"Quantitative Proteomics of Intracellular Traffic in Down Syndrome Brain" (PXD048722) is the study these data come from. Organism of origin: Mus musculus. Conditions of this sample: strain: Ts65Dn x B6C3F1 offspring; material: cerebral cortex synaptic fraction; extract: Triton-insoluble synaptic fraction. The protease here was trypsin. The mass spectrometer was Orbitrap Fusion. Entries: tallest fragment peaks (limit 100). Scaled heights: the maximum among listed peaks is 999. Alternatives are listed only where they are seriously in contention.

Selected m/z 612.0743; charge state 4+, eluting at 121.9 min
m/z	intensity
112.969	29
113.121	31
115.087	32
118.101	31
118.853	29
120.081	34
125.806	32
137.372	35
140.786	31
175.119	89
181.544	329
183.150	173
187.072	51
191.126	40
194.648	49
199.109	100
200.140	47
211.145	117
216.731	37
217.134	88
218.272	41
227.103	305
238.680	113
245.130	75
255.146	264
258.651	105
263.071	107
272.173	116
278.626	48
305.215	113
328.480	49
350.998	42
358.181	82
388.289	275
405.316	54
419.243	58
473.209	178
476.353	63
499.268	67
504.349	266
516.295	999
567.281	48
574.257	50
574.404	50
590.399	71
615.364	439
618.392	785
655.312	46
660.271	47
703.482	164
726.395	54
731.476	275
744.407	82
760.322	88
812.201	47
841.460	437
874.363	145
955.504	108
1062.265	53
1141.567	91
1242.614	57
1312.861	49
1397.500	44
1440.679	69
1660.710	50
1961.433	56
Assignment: K(tmtpro)ANIPIM(ox)DTGENPEVPFPR
Estimated confidence: 0.95
Modified residues: a TMTpro tag on K1 and oxidation on M7; Monoisotopic mass: 2444.2694 Da; Precursor mass error: -0.5 ppm; Explained intensity: 75%; Bonds covered: 13 of 18; Protein: V-type proton ATPase 116 kDa subunit a 1 (Atp6v0a1, Q9Z1G4); Location: 74-92; Organism: Mus musculus; Residues the ladder does not order: K1-A2, P5-D8, G10-E11
Explained peaks: 175.119 [y1] | 272.173 [y2] | 419.243 [y3] | 516.295 [y4] | 258.651 [y4(2+)] | 615.364 [y5] | 744.407 [y6] | 841.460 [y7] | 955.504 [y8] | 1141.567 [y10] | 1242.614 [y11] | 504.349 [b2] | 618.392 [b3] | 731.476 [b4] | 255.146 [y2-17] | 499.268 [y4-17] | 726.395 [y6-18] | 1440.679 [y13-64] | 405.316 [a1] | 476.353 [a2] | 590.399 [a3] | 703.482 [a4] | 183.150 [IP-28 internal] | 187.072 [GE internal] | 199.109 [PE-28 internal] | 211.145 [IP internal] | 217.134 [PF-28 internal] | 227.103 [PE internal] | 245.130 [PF internal] | 263.071 [M(ox)D internal] | 358.181 [PIM(ox) internal] | 473.209 [PIM(ox)D internal] | 574.257 [PIM(ox)DT internal] | 120.081 [F immonium] | 305.215 [cleaved tag]